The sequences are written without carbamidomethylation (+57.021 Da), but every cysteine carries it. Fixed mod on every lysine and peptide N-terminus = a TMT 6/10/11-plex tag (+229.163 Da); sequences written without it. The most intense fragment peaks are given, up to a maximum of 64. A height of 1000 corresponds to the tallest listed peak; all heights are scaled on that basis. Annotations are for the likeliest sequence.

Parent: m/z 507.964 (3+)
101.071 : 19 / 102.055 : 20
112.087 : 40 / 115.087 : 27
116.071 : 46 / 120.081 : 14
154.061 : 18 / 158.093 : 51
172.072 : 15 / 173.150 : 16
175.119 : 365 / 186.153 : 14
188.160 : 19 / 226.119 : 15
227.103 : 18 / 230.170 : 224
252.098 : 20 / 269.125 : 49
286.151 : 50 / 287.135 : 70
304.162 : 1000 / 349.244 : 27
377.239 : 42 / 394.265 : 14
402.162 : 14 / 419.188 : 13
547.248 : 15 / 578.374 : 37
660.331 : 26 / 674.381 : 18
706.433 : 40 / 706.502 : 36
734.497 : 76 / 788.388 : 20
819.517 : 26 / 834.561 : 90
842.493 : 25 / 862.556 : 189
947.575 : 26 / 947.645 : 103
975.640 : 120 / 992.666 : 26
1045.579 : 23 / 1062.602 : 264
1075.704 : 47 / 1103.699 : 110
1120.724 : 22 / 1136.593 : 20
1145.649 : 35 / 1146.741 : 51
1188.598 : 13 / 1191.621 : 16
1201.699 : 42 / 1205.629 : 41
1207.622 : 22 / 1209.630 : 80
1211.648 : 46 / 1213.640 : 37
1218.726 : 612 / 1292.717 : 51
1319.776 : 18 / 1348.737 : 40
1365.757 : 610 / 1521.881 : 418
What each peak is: 175.119 -> y1 +R, 304.162 -> y2 +E, 419.188 -> y3 +D, 547.248 -> y4 +Q, 660.331 -> y5 +L, 788.388 -> y6 +Q, 1145.649 -> y7 +K, 377.239 -> b1 +F, 734.497 -> b2 +K, 862.556 -> b3 +Q, 975.640 -> b4 +L, 1103.699 -> b5 +Q, 1218.726 -> b6 +D, 158.093 -> y1-NH3, 286.151 -> y2-H2O, 287.135 -> y2-NH3, 402.162 -> y3-NH3, 1201.699 -> b6-NH3, 349.244 -> a1, 706.502 -> a2, 834.561 -> a3, 947.645 -> a4, 1075.704 -> a5, 1521.881 -> precursor, 101.071 -> imm(Q), 102.055 -> imm(E), 112.087 -> imm(R-NH3), 120.081 -> imm(F), 230.170 -> cleaved tag
Putative peptide: FKQLQDER
P(correct): 99%
Alternative assignments: none
Modifications: only the fixed ones
Monoisotopic mass: 1520.8717 Da
Matched intensity: 68%
Bond coverage: 7 of 7
Protein's organism: Homo sapiens
Neutral mass: 1520.870 Da
Order not fixed by the main ion series: none

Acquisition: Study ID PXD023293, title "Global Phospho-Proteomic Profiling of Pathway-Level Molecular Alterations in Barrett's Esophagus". Source organism: Homo sapiens. Recorded for this sample: material: esophageal biopsy; multiplexed: Barrett's esophagus, paired adjacent normal and non-Barrett's control biopsies. The sample was digested using trypsin. Source instrument: Q Exactive HF-X. Processing: isotope clusters collapsed and converted to charge 1; other peaks left as measured.